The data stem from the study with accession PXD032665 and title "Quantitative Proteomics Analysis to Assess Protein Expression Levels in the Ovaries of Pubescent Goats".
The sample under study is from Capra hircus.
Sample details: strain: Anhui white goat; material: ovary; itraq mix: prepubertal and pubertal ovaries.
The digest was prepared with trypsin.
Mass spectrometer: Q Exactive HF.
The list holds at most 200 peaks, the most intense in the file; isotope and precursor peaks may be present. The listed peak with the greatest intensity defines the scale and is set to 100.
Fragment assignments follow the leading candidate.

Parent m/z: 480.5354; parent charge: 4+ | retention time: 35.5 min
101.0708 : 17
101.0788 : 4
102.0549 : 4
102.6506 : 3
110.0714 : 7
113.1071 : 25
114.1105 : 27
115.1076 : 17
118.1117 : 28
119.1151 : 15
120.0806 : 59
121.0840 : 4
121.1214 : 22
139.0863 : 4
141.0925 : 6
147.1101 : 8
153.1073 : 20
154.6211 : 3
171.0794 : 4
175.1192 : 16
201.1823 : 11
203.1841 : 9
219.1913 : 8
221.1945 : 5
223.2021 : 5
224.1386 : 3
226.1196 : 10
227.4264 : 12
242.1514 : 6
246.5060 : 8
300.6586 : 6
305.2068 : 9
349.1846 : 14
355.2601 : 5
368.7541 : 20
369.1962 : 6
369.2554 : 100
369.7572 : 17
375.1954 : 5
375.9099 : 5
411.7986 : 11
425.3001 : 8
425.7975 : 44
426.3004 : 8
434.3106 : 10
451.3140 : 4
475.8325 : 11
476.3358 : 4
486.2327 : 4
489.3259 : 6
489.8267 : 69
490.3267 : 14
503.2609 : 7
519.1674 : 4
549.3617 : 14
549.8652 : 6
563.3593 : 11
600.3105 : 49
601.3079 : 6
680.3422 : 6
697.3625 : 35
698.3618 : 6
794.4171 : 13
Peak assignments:
b1++ 369.2554
b3++ 489.8267
y5 600.3105
b2++ 425.7975
y6 697.3625
reporter 118.1117
reporter 114.1105
reporter 113.1071
reporter 121.1214
imm Q 101.0708
b1++ M+1 369.7572
reporter 115.1076
y1 175.1192
reporter 119.1151
y6++ 349.1846
b3++ M+1 490.3267
y7 794.4171
b4++ 563.3593
internal PQ 226.1196
b2++ M+1 426.3004
y4 503.2609
internal IQ 242.1514
y5++ 300.6586
y6-NH3 680.3422
y6 M+1 698.3618
y3 375.1954
y4-NH3 486.2327
imm E 102.0549
Interpretation: [iTRAQ8plex]-K[iTRAQ8plex]IQFPPPQAER
Est. probability: 0.99
Modified residues: an iTRAQ 8-plex tag on the N-terminus and an iTRAQ 8-plex tag on K1
Chemical formula: C74[13C]14H143N23[15N]2O22
Monoisotopic mass: 1918.1250 Da
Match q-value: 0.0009
Neutral mass: 1918.112 Da